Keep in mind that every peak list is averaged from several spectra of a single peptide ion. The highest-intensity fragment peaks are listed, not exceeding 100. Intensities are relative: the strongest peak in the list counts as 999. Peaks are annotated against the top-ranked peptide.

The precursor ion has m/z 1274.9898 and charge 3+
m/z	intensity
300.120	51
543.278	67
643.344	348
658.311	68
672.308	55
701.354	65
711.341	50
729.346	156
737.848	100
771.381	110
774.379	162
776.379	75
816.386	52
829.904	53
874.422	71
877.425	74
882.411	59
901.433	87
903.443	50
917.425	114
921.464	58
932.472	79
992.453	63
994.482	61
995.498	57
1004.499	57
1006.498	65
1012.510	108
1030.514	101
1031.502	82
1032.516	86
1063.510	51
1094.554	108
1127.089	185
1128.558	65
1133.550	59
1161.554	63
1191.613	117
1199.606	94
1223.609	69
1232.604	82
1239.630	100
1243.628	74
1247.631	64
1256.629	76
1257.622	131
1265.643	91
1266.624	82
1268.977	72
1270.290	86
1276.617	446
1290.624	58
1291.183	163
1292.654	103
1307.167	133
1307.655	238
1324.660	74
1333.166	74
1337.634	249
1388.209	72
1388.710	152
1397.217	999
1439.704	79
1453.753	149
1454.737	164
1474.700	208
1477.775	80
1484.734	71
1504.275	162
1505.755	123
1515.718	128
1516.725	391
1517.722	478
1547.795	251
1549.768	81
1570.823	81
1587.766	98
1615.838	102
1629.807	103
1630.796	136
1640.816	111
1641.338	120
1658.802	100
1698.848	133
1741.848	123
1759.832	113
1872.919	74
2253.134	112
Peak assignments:
300.120,internal PDS
543.278,b6
643.344,y5-NH3
701.354,a7
711.341,b7-H2O
729.346,b7
737.848,y12²⁺
816.386,b8
829.904,y14²⁺
877.425,y15-H2O²⁺
903.443,y7-H2O
917.425,b9
921.464,y7
1012.510,b10-H2O
1030.514,b10
1031.502,b10 iso1
1032.516,y8-H2O
1127.089,y20²⁺
1161.554,y9-H2O
1243.628,b24²⁺
1247.631,y22²⁺
1268.977,precursor-H2O³⁺
1291.183,y23²⁺
1337.634,y11
1388.209,y25-H2O²⁺
1388.710,y25-NH3²⁺
1397.217,y25²⁺
1453.753,y26²⁺
1474.700,y12
1504.275,y27²⁺
1547.795,y28²⁺
1570.823,b15
1587.766,y13
1640.816,y29²⁺
1641.338,y29²⁺ iso1
1658.802,y14
1741.848,y31²⁺
2253.134,y20
Best match: GVALSDWSTLPDSLKPALEAIALHGTEENFERVEK (confidence 90%)
Mods: none
Chemical formula: C170H268N44O56
Matched intensity: 48%
Bonds covered: 14 of 34
Species: Escherichia coli

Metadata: Sample organism: Escherichia coli. Fragmentation was carried out by HCD.